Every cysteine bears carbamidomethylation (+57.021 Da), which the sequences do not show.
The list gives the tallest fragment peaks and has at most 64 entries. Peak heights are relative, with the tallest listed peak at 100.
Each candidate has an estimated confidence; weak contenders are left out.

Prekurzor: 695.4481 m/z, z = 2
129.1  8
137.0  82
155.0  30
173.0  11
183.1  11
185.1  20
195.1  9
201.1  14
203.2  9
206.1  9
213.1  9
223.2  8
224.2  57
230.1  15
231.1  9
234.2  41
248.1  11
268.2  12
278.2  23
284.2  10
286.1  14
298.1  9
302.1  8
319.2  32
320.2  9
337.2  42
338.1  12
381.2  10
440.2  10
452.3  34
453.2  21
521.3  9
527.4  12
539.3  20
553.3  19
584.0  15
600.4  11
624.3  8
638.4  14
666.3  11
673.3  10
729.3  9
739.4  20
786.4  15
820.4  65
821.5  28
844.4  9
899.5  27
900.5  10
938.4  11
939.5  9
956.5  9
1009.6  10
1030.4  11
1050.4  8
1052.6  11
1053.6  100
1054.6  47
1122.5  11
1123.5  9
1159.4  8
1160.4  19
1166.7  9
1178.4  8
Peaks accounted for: 137.0 y1-H2O; 155.0 y1; 206.1 b2-H2O; 224.2 b2; 268.2 y2; 319.2 b3-H2O; 337.2 b3; 381.2 y3; 527.4 y9++; 553.3 b5-NH3; 584.0 y10++; 624.3 y5; 820.4 y7; 821.5 y7 M+1; 956.5 y8; 1009.6 b9; 1053.6 y9; 1054.6 y9 M+1; 1122.5 b10; 1123.5 b10 M+1; 1166.7 y10
Proposed sequence: SK(+8)LPK(+8)PVQDLIK(+8)
Est. probability: 99%
Elemental formula: C45[13C]18H112N10[15N]6O17; Error: -0.1 ppm; Explained intensity: 52%; Bonds covered: 8 of 11; Protein: Poly [ADP-ribose] polymerase 1 (PARP1, P09874); Residues: 663-674; Organism: Homo sapiens; Order not shown by the fragments: S1-K2, P6-V7, Q8-D9

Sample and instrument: The analysed material came from Homo sapiens. Source instrument: Orbitrap Fusion. Fragments were measured at unit resolution, so match them within 0.5 m/z.